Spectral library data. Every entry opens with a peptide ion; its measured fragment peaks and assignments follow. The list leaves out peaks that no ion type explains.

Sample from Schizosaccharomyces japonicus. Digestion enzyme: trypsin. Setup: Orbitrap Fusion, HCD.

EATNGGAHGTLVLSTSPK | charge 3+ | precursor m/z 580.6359
173.093  146 a2
183.077  84 b2-H2O
201.087  93 b2
201.125  88 int LS
244.167  146 y2
284.127  90 b3-H2O
371.231  146 int GTLV
432.247  116 y4
519.281  558 y5
570.327  174 y11²⁺
632.366  1000 y6
634.363  136 y13²⁺
653.865  131 y14-H2O²⁺
662.870  747 y14²⁺
711.384  162 y15-NH3²⁺
719.890  619 y15²⁺
731.436  320 y7
761.904  200 y16-NH3²⁺
770.412  562 y16²⁺
770.916  689 y16²⁺+i
805.939  80 y17²⁺
806.437  148 y17²⁺+i
844.527  147 y8
878.384  160 b10-H2O
991.469  279 b11-H2O
1002.588  293 y10
1090.531  149 b12-H2O
Posterior probability: 99%

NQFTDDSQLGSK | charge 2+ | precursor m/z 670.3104
120.080  66 Imm-F
226.082  220 b2-NH3
243.109  460 b2
291.168  195 y3
390.177  218 b3
404.252  217 y4
604.288  134 y11-H2O²⁺
619.342  216 y6
734.370  248 y7
849.393  459 y8
950.444  930 y9
1080.484  140 y10-NH3
1097.508  1000 y10
Posterior probability: 99%

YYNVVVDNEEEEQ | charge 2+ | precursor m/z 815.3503
130.050  294 y1-NH3
136.076  253 Imm-Y
147.076  649 y1
258.108  650 y2-H2O
259.091  184 y2-NH3
276.119  200 y2
278.114  171 int YN
299.141  259 a2
313.187  308 int NVV
327.134  231 b2
377.182  222 int YNV
387.153  209 y3-H2O
388.139  161 y3-NH3
405.165  138 y3
412.256  195 int NVVV
441.177  1000 b3
476.249  273 int YNVV
488.165  282 int DNEE
512.252  462 a4
534.198  148 y4
540.247  933 b4
611.321  227 a5
622.279  251 b5-NH3
639.315  864 b5
738.378  310 b6
974.375  133 y8-NH3
991.380  288 y8
Posterior probability: 99%

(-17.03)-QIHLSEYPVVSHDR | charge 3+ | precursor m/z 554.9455
136.075  151 Imm-Y
175.120  94 y1
334.181  71 a3
362.181  161 b3
405.215  225 y7²⁺
480.237  100 y12³⁺
514.237  596 y4
562.297  90 b5
595.293  88 y5-H2O
613.306  974 y5
673.328  86 b6-H2O
691.343  497 b6
712.371  355 y6
792.389  88 y7-NH3
809.428  315 y7
826.403  110 a7
854.403  1000 b7
1050.521  148 b9
Posterior probability: 99%

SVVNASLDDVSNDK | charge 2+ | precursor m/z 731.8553
159.112  188 a2
187.107  252 b2
214.119  135 int VN
463.216  241 y4
562.280  155 y5
792.333  414 y7
905.416  399 y8
992.452  1000 y9
1063.482  430 y10
1177.531  491 y11
Posterior probability: 99%